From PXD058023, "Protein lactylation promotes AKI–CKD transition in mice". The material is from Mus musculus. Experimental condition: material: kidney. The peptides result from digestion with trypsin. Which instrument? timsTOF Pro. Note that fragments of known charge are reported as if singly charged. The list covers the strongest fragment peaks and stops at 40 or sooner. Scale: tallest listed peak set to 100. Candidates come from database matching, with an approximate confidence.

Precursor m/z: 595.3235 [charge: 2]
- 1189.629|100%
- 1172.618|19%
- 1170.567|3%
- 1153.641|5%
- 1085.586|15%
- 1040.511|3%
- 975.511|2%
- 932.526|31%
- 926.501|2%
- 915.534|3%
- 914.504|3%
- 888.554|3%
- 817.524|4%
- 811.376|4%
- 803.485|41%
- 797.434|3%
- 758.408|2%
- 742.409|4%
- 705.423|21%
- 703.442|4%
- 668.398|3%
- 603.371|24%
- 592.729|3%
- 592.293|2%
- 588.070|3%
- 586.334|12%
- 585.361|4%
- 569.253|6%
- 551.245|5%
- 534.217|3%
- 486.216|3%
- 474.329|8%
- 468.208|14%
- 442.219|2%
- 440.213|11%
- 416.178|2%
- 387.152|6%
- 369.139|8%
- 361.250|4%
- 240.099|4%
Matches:
* EQEVTELK[hydroxyisobutyryl]K: strong, 85%
* EQEVTELKK[hydroxyisobutyryl]: very weak, 5%
Localization is not certain.
Chemical formula: C51H88N12O20
Calculated monoisotopic mass: 1188.6238 Da
Precursor mass error: +7.3 ppm
Bonds covered: 6 of 8
From protein: Myosin-14 (Myh14, Q6URW6)
Position in protein: 1194-1202
Species: Mus musculus
Order taken from the database: E1-Q2, K8-K9
What each peak is (top candidate):
240.099	b2-18
361.250	y2
369.139	b3-18
387.152	b3
468.208	b4-18
474.329	y3
486.216	b4
569.253	b5-18
585.361	y4-18
603.371	y4
803.485	y6
811.376	b7-18
932.526	y7
1189.629	precursor